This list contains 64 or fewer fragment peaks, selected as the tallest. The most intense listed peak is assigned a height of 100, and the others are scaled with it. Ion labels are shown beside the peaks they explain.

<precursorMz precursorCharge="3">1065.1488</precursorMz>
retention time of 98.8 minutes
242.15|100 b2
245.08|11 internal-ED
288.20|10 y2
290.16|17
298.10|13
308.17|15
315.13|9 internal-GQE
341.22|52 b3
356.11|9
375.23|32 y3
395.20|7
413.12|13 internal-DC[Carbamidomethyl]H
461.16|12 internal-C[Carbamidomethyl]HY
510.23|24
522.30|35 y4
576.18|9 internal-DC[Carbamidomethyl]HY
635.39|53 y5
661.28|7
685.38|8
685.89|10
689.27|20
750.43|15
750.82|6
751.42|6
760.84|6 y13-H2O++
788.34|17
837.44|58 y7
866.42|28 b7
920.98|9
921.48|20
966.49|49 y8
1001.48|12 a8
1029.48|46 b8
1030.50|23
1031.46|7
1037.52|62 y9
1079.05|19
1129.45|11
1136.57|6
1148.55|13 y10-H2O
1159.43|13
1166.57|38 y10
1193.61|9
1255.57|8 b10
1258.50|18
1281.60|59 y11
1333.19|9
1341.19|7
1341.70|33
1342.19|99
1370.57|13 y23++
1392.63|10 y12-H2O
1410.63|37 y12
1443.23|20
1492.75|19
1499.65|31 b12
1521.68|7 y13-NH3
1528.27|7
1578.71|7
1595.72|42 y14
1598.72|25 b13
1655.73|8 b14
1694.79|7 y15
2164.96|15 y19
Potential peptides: {"[Carbamidomethyl]-ALVLDC[Carbamidomethyl]HYPEDEVGQEDEAESDIFSIR": "65%", "another sequence or form": "35%"}
Precursor neutral mass: 3192.425 Da

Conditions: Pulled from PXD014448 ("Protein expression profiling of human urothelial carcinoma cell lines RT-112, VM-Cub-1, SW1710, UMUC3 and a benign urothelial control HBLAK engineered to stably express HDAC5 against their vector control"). Species: Homo sapiens. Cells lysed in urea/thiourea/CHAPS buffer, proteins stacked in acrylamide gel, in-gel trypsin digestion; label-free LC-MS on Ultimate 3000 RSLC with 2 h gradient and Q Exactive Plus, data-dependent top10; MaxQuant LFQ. The sample: strain: UM-UC-3; material: cultured cells; genotype: empty vector control; health: urothelial carcinoma; medium: DMEM GlutaMAX with 10% fetal calf serum. The enzyme used for digestion was trypsin. Frag. method: HCD.